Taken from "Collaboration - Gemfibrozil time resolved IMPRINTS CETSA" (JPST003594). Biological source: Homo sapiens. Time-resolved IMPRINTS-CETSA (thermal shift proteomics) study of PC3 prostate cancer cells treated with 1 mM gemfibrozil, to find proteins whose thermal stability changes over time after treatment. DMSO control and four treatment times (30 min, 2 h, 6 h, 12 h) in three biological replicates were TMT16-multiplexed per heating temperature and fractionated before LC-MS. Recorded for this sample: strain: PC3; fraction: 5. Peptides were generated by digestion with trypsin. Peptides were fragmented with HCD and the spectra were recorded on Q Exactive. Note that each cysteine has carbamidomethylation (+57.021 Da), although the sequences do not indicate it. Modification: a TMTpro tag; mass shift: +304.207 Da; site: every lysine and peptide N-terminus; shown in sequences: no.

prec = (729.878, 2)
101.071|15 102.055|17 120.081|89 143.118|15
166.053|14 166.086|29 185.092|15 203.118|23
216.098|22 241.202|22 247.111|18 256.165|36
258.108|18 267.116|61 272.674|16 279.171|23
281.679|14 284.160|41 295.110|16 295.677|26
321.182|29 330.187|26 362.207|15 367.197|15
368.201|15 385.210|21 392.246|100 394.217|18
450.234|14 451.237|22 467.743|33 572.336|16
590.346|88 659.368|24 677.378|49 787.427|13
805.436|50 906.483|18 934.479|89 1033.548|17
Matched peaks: 279.171: y2, 392.246: b1, 590.346: b3, 677.378: b4, 805.436: b5, 934.479: b6, 1033.548: b7, 362.207: y3-CH4SO, 572.336: b3-H2O, 659.368: b4-H2O, 787.427: b5-H2O, 906.483: a6, 216.098: internal SQ, 247.111: internal VM[Oxidation], 258.108: internal QE, 267.116: internal M[Oxidation]F-CO, 295.110: internal M[Oxidation]F, 101.071: imm(Q), 102.055: imm(E), 120.081: imm(F)
First choice: SPTSQEVM[Oxidation]FL
Reliability: 99%
Molecular formula: C58[13C]7H104N12[15N]2O21S | Monoisotopic mass: 1457.7397 Da | Intensity explained: 63% | Cleavages seen: 7 of 9 | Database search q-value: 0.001 | Organism: Bos taurus | Neutral mass: 1457.741 Da | Order taken from the database: P2-T3, F9-L10